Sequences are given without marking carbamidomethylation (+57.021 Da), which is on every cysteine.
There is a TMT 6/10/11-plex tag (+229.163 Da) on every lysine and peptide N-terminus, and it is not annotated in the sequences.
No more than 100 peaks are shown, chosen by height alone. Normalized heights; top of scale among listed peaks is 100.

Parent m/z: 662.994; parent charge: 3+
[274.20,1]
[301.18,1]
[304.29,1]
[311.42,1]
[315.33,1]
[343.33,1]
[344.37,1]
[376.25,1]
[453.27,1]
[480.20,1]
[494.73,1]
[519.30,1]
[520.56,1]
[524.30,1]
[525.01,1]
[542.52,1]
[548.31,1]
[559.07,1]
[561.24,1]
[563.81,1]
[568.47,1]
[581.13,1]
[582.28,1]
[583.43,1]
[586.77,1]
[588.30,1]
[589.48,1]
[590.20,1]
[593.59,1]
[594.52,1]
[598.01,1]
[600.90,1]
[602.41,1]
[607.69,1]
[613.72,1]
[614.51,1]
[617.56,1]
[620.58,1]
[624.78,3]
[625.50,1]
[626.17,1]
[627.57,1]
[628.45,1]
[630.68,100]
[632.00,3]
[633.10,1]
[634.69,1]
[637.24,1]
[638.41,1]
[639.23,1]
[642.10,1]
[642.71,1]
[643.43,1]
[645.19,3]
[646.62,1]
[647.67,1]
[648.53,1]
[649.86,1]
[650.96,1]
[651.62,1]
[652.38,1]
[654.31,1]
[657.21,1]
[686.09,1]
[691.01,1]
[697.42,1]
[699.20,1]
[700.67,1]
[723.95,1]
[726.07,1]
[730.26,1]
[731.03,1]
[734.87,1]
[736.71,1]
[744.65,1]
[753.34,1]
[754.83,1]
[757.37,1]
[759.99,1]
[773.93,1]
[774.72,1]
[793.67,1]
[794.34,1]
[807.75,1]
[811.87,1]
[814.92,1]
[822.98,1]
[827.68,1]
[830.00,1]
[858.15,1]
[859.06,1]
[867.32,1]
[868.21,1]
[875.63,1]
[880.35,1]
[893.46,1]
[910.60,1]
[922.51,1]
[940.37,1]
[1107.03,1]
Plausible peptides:
#1 LPGQEGVHIQPMS(ph)ER (prob. 60%)
Annotation: 630.68 = precursor-H3PO4^3, 645.19 = b10^2

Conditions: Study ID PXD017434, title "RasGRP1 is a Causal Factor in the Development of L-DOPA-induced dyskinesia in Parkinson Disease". The sample under study is from Mus musculus. Conditions of this sample: material: striatum; treatment: L-DOPA; extract: phosphopeptide enrichment (Fe-NTA). Digestion: trypsin. Mass spectrometer: Orbitrap Fusion. Fragmentation method: CID. Fragment tolerance: 0.5 m/z.